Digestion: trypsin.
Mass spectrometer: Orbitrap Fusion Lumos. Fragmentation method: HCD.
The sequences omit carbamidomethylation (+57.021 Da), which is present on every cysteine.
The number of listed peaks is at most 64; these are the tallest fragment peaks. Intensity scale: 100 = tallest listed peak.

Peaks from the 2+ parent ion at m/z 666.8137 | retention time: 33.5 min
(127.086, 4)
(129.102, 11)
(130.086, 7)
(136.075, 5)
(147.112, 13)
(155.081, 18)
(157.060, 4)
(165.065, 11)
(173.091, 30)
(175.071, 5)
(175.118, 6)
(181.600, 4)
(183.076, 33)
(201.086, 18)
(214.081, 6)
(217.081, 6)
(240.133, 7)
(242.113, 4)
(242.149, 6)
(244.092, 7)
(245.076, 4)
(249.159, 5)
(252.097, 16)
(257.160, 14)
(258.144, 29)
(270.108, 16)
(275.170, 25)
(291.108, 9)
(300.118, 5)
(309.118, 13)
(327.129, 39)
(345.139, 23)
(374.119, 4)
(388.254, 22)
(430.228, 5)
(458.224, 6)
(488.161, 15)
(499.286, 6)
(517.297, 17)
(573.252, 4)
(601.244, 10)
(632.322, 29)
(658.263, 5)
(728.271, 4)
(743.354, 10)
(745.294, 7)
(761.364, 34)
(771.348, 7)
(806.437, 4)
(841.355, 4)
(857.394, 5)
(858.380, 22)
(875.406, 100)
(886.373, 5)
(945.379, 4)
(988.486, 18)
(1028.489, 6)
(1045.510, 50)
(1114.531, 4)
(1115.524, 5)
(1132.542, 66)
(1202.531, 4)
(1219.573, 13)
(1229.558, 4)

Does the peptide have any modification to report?
Yes, as follows: acetylation on the N-terminus.

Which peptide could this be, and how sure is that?
* [Acetyl]-ASSGLNEDEIQK, good

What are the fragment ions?
- y1-H2O, 129.102
- y1-NH3, 130.086
- y1, 147.112
- int. SS-H2O, 157.060
- a2, 173.091
- int. SS, 175.071
- b2-H2O, 183.076
- b2, 201.086
- int. ED-CO, 217.081
- int. IQ, 242.149
- int. NE, 244.092
- int. ED, 245.076
- y2-H2O, 257.160
- y2-NH3, 258.144
- b3-H2O, 270.108
- y2, 275.170
- b4-H2O, 327.129
- b4, 345.139
- int. EDE, 374.119
- y3, 388.254
- a5, 430.228
- b5, 458.224
- int. NEDE, 488.161
- y4-H2O, 499.286
- y4, 517.297
- y5, 632.322
- y6-H2O, 743.354
- y6, 761.364
- y7-H2O, 857.394
- y7-NH3, 858.380
- y7, 875.406
- b9, 945.379
- y8, 988.486
- y9-NH3, 1028.489
- y9, 1045.510
- y10-H2O, 1114.531
- y10-NH3, 1115.524
- y10, 1132.542
- y11, 1219.573

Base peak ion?
The annotation at m/z 875.406 is y7, which stands for the last 7 residues (NEDEIQK), charge 1+.

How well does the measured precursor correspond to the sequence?
Compared with the calculated m/z (666.8175), the error amounts to -5.7 ppm.

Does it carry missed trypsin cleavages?
The peptide contains none.